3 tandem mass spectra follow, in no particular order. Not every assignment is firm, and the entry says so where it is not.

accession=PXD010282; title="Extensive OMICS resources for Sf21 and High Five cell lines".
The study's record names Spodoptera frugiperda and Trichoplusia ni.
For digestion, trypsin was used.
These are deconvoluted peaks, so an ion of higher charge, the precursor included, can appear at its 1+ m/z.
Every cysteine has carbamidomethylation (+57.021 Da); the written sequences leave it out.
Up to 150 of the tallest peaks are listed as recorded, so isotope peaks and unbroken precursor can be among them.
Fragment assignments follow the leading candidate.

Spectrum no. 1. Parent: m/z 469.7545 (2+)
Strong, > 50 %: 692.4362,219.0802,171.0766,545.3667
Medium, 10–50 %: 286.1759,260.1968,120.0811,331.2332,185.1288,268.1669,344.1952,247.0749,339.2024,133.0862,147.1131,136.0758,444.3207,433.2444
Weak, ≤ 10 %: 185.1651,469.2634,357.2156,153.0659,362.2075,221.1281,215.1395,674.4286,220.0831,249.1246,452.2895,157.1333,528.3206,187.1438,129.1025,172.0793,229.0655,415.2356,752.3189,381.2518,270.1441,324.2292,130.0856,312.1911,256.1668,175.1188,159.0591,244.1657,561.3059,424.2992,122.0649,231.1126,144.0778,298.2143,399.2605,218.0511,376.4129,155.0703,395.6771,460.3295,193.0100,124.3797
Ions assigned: 120.0811 = imm. F; 129.1025 = y1-H2O; 130.0856 = y1-NH3; 147.1131 = y1; 157.1333 = int(LA-CO); 185.1288 = int(LA); 187.1438 = int(TL-CO); 215.1395 = int(TL); 219.0802 = a2; 220.0831 = a2 13C; 221.1281 = int(FT-CO); 229.0655 = b2-H2O; 231.1126 = int(FT-H2O); 247.0749 = b2; 249.1246 = int(FT); 260.1968 = y2; 268.1669 = int(TLA-H2O); 286.1759 = int(TLA); 298.2143 = int(LAL); 331.2332 = y3; 344.1952 = int(FTL-H2O); 362.2075 = int(FTL); 399.2605 = int(TLAL); 433.2444 = int(FTLA); 444.3207 = y4; 545.3667 = y5; 674.4286 = y6-H2O; 692.4362 = y6
Top candidate: DMFTLALK
Est. probability: 95%
Runners-up: none found
Error: +0.2 ppm
Bond coverage: 6 of 7
Neutral mass: 937.494 Da

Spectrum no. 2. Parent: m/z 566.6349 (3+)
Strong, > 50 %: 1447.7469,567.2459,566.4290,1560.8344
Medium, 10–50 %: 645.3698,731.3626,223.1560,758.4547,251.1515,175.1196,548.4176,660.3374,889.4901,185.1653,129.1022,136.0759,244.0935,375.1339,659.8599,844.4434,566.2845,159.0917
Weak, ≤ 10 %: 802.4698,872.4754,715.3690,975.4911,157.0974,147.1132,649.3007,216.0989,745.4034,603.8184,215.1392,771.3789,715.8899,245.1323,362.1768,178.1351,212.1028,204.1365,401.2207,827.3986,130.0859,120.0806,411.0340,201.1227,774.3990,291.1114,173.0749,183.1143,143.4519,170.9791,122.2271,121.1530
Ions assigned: 120.0806 = imm. F; 175.1196 = y1; 223.1560 = a2; 245.1323 = int(LM); 251.1515 = b2; 362.1768 = b3-H2O; 659.8599 = y12^2; 715.3690 = y13-H2O^2; 802.4698 = y7; 872.4754 = y8-NH3; 889.4901 = y8; 1447.7469 = y13; 1560.8344 = y14
Top candidate: HIELMNASPIGGFRR
Est. probability: 85%
Runners-up: none found
Error: -0.2 ppm
Bond coverage: 6 of 14
Neutral mass: 1696.883 Da

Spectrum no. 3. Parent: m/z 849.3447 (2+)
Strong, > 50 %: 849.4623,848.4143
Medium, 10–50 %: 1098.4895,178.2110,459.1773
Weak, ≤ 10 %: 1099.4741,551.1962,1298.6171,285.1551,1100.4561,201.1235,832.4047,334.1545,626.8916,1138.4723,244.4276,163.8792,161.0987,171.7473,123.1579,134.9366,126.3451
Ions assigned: no assignments
Top candidate: no confident match
Neutral mass: 1696.675 Da